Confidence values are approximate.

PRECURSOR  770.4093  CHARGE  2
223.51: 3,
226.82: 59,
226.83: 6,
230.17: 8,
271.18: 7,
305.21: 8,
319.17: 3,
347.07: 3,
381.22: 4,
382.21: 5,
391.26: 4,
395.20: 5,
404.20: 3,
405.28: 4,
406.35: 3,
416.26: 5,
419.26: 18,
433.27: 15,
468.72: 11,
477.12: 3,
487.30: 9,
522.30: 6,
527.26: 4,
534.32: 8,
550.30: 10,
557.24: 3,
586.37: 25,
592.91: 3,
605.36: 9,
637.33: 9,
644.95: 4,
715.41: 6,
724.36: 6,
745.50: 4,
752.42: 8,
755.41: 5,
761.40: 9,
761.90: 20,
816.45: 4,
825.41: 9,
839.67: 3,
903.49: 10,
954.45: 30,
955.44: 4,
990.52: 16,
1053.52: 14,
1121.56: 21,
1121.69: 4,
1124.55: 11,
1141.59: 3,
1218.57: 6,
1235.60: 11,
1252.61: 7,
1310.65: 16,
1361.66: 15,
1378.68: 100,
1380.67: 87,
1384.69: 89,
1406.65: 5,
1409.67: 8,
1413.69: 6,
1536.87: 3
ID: [+304.2071]-NMSSTEVAQIR (prob. 99%)
PTMs: a TMTpro tag on the N-terminus; Molecular formula: C57[13C]7H111N17[15N]2O22S; Monoisotopic mass: 1538.8047 Da; Bonds covered: 9 of 10; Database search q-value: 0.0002; Protein match: UgpQ protein (ugpQ, Q6MJG0); Location: 123-133; Organism: Bdellovibrio bacteriovorus
Ion assignments: 416.26 (y3) | 487.30 (y4) | 586.37 (y5) | 715.41 (y6) | 816.45 (y7) | 903.49 (y8) | 990.52 (y9) | 1121.56 (y10) | 419.26 (b1) | 550.30 (b2) | 637.33 (b3) | 724.36 (b4) | 825.41 (b5) | 954.45 (b6) | 1053.52 (b7) | 1124.55 (b8) | 1252.61 (b9) | 271.18 (y2-NH3) | 1235.60 (b9-NH3) | 391.26 (a1) | 522.30 (a2) | 761.40 (parent-H2O^2) | 761.90 (parent-NH3^2) | 305.21 (tag ion)

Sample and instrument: Sample origin: Bdellovibrio bacteriovorus HD100. The sample: strain: HD100 and K-12 MG1655; material: cell pellet; genotype: wild type; medium: Ca/HEPES buffer. Digestion: trypsin. The peptides were measured on Orbitrap Fusion Lumos.